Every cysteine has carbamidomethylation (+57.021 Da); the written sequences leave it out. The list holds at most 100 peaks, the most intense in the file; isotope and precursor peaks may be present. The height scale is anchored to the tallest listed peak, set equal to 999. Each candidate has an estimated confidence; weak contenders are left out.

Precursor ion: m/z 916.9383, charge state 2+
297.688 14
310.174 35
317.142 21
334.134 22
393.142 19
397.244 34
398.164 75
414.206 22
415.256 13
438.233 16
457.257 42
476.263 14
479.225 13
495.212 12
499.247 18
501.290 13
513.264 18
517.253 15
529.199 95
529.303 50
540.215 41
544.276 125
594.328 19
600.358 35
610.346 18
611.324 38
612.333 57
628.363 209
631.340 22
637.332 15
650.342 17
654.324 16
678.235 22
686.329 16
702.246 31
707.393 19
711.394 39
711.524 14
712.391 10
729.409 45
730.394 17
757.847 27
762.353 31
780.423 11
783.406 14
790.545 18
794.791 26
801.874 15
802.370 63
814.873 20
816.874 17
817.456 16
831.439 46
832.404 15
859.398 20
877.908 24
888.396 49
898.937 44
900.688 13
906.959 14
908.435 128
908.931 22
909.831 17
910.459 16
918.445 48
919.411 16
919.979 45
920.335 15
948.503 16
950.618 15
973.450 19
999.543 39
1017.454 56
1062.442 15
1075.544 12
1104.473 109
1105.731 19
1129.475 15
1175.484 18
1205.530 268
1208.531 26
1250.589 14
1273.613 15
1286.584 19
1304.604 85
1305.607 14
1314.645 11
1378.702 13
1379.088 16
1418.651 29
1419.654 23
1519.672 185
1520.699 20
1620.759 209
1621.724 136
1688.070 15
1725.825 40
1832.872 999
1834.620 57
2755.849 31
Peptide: VITTNVTSEQSESFYK
Certainty: almost certain, 99%
Mods: none
Formula: C80H125N19O30
Calculated mass: 1831.8840 Da
Precursor error: -12.0 ppm
Bond coverage: 10 of 15
From protein: Ubiquitin-like 1-activating enzyme E1A (PDIGIT_LOCUS6450, A0A9W4XUJ9)
Order not fixed by the main ion series: V1-I2, Q10-E12, S13-F14, Y15-K16
Interpreted peaks:
  1205.530 y10+
  628.363 b6+
  1620.759 y14+
  1519.672 y13+
  908.435 precursor-NH3++
  544.276 y4+
  1104.473 y9+
  1304.604 y11+
  802.370 y14-NH3++
  1017.454 y8+
  529.303 b5+
  888.396 y7+
  729.409 b7+
  711.394 b7-H2O+
  310.174 y2+
  397.244 b4-H2O+
  1418.651 y12+
  1419.654 y12+ 13C
  908.931 precursor-NH3++ 13C
  1286.584 y11-H2O+
  610.346 b6-H2O+
  801.874 y14-H2O++
  1305.607 y11+ 13C
  415.256 b4+
  712.391 b7-H2O+ 13C

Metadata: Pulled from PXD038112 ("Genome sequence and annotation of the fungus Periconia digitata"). The sample comes from Periconia digitata. Peptides were produced with trypsin as the protease. The instrument in this experiment was timsTOF Pro.